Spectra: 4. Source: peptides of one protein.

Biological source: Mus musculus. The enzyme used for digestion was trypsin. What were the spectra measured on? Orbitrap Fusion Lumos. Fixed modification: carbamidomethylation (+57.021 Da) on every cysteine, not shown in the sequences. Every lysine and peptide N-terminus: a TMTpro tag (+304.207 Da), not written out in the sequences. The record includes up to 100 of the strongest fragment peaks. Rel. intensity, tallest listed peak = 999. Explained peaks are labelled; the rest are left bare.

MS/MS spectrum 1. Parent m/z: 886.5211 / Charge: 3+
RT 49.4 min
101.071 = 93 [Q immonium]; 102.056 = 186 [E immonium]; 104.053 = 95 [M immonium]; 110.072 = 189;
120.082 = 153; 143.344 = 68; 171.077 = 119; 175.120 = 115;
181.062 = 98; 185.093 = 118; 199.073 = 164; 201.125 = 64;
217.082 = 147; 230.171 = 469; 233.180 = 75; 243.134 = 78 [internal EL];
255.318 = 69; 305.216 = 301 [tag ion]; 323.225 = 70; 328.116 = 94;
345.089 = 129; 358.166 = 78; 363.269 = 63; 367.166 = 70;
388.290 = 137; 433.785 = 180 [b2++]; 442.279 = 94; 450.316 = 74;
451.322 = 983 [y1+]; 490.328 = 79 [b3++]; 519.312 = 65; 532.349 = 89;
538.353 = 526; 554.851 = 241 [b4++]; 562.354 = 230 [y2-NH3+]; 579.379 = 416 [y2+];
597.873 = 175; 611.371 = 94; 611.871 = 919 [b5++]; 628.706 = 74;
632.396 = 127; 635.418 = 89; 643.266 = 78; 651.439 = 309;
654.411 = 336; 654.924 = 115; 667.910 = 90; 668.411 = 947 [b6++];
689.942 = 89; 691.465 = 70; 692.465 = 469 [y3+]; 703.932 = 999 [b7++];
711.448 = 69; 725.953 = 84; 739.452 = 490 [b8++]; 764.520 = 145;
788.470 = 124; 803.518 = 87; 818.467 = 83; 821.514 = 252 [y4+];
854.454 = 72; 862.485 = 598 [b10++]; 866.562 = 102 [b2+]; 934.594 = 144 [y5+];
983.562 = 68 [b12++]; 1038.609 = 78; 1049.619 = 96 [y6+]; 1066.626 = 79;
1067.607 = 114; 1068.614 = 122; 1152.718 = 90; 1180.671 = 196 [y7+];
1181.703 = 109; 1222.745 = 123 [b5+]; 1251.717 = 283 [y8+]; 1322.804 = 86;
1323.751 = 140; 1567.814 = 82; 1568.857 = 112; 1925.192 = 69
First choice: KELENLAAMDLELQK (near certain, 99%)

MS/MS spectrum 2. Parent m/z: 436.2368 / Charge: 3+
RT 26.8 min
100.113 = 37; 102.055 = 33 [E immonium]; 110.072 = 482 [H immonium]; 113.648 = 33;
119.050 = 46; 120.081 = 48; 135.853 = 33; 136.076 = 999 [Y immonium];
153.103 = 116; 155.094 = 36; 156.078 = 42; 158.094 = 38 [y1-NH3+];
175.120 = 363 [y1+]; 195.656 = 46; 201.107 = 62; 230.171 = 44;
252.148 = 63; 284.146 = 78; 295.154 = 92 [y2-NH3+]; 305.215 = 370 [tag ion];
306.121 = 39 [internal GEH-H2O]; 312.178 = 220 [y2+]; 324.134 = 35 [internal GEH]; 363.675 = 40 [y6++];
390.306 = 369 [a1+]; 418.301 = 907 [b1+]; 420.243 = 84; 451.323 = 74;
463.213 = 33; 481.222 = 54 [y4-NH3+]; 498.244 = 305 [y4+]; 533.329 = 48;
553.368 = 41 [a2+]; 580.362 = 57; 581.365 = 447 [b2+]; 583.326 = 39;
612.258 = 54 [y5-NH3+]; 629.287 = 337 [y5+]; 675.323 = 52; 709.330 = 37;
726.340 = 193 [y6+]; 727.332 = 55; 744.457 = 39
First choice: IYPMGEHR (near certain, 99%)

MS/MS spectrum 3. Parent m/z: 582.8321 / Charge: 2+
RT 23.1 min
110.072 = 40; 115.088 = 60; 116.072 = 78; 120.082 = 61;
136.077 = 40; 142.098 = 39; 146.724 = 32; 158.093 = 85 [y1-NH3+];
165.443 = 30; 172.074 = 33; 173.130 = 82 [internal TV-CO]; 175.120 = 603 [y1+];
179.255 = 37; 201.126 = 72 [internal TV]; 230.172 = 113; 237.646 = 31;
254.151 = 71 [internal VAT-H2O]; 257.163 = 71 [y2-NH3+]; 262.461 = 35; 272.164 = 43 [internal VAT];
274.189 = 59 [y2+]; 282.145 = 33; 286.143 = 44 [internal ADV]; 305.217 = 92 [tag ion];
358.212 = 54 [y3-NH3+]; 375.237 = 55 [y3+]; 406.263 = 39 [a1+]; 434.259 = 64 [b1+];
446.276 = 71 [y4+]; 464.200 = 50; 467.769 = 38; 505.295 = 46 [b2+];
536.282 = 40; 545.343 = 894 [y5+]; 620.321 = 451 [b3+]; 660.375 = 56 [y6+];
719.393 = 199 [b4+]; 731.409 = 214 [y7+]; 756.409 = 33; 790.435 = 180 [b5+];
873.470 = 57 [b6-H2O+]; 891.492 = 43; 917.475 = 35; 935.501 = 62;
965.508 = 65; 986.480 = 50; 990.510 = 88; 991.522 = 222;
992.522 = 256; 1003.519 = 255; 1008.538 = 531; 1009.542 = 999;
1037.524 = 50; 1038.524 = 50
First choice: EADVATVR (near certain, 99%)

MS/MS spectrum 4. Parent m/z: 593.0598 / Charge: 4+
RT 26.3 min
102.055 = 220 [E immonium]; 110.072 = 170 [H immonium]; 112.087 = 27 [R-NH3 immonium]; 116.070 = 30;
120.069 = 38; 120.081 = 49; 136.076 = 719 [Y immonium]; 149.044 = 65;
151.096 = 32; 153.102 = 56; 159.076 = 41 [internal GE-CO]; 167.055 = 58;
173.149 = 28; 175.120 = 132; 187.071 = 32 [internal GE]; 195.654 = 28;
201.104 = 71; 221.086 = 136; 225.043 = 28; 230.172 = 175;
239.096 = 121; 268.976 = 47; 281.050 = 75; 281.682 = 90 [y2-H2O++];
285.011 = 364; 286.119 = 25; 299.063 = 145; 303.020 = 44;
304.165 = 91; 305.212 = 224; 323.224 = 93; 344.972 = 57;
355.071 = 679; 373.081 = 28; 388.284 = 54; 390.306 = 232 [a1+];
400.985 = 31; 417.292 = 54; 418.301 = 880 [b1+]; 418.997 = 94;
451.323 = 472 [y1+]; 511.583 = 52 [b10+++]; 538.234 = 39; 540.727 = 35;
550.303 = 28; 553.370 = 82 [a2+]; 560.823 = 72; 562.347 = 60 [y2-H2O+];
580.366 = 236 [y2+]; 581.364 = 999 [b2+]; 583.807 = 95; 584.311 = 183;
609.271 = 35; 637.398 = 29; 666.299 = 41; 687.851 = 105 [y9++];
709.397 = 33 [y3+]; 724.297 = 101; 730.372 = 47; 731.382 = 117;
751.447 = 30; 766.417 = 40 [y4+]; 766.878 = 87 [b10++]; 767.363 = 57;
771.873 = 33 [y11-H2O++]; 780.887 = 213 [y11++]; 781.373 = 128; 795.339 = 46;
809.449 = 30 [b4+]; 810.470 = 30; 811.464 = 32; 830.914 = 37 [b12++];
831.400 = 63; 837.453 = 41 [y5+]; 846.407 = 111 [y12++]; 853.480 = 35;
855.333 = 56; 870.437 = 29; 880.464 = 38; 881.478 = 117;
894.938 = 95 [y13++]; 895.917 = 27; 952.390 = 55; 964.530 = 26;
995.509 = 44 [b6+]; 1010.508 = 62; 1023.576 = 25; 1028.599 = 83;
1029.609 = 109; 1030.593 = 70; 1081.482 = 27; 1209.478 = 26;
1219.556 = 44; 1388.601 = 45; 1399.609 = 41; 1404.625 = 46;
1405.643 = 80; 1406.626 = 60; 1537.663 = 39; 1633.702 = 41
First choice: IYPMGEHREDAGEEK (near certain, 99%)

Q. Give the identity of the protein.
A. Secretogranin-1 (Chgb, P16014).

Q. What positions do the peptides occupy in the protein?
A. IYPMGEHR (170-177), IYPMGEHREDAGEEK (170-184), EADVATVR (320-327), KELENLAAMDLELQK (654-668).

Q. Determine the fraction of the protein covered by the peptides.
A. The peptides cover 38 of the 677 residues, i.e. 6%.